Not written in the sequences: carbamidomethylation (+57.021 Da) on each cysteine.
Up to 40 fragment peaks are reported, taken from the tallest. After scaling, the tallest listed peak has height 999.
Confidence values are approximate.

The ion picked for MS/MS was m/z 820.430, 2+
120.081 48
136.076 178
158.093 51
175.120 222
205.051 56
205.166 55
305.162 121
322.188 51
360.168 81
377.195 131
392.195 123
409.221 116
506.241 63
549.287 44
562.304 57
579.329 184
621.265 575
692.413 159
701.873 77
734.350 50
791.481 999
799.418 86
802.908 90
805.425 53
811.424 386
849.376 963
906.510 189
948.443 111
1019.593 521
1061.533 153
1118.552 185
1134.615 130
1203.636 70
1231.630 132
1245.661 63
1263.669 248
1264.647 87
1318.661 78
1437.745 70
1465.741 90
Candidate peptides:
- YGREDLDVLGLSFR | 99%
Mods: none
Elemental formula: C73H114N20O23
Calculated monoisotopic mass: 1638.8366 Da
Bonds covered: 11 of 13
Protein match: Beta-arrestin-2 (ARRB2, P32121)
Taxon: Homo sapiens
Measured neutral mass: 1638.845 Da
Residues whose order the peaks leave open: Y1-R3
Marked peaks:
* 791.481 = y7
* 849.376 = b7
* 621.265 = b5
* 1019.593 = y9
* 811.424 = p-H2O^2
* 1263.669 = y11
* 175.120 = y1
* 906.510 = y8
* 1118.552 = b10
* 579.329 = y5
* 136.076 = imm. Y
* 692.413 = y6
* 1061.533 = b9
* 1231.630 = b11
* 377.195 = b3
* 1134.615 = y10
* 392.195 = y3-NH3
* 305.162 = y2-NH3
* 409.221 = y3
* 948.443 = b8
* 1465.741 = b13
* 360.168 = b3-NH3
* 1318.661 = b12
* 701.873 = y12-NH3^2
* 1203.636 = a11
* 1437.745 = a13
* 506.241 = b4
* 1245.661 = y11-H2O
* 562.304 = y5-NH3
* 322.188 = y2
* 158.093 = y1-NH3
* 734.350 = b6
* 120.081 = imm. F

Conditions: The sample was sourced from Homo sapiens. Proteins were digested with trypsin. The technique used to fragment the peptides was HCD.